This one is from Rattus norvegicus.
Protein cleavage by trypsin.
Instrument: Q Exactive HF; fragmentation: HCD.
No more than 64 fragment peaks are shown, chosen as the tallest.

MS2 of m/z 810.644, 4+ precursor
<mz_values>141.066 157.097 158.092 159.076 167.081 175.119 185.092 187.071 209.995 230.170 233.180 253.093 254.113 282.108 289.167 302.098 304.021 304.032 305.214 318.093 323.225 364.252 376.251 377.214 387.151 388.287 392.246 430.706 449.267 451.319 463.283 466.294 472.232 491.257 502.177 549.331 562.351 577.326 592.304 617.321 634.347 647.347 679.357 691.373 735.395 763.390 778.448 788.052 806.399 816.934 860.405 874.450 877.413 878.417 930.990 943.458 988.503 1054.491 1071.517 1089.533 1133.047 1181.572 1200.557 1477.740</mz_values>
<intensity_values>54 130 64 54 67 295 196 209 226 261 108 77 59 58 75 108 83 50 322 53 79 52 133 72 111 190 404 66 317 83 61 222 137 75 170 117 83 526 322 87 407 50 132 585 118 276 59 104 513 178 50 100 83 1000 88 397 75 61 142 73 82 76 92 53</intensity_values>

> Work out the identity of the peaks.
y1 +R 175.119; y3 +TT 377.214; y4 +N 491.257; y5 +T 592.304; y6 +V 691.373; y7 +D 806.399; y8 +H 943.458; y8++ 472.232; y9 +Q 1071.517; y10 +E 1200.557; y11++ +K[+304.2071] 816.934; y12++ +D 874.450; y13++ +L 930.990; y14++ +D 988.503; y16++ +SD 1089.533; y17++ +S 1133.047; y18++ +P 1181.572; y18+++ 788.052; b1 +[+304.2071]-S 392.246; b2 +G 449.267; b3 +Q 577.326; b4 +G 634.347; b5 +E 763.390; b6 +D 878.417; y1-NH3 158.092; y9-NH3 1054.491; b4-NH3 617.321; b6-H2O 860.405; a1 364.252; a3 549.331; a5 735.395; int. PS-CO 157.097; int. GE-CO 159.076; int. PS-H2O 167.081; int. PS 185.092; int. GE 187.071; int. HD 253.093; int. GED 302.098; int. SDD 318.093; int. DPSS 387.151; int. PSSDD 502.177; int. K[+304.2071]E 562.351; intact tag 305.214

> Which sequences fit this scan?
* [+304.2071]-SGQGEDPSSDDLDK[+304.2071]EQHDVTNTTR | 99%

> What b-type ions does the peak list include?
b1, b2, b3, b4, b5 and b6.

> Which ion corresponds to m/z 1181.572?
The identity of the m/z 1181.572 peak is y18++: the last 18 residues (PSSDDLDKEQHDVTNTTR), charge 2+.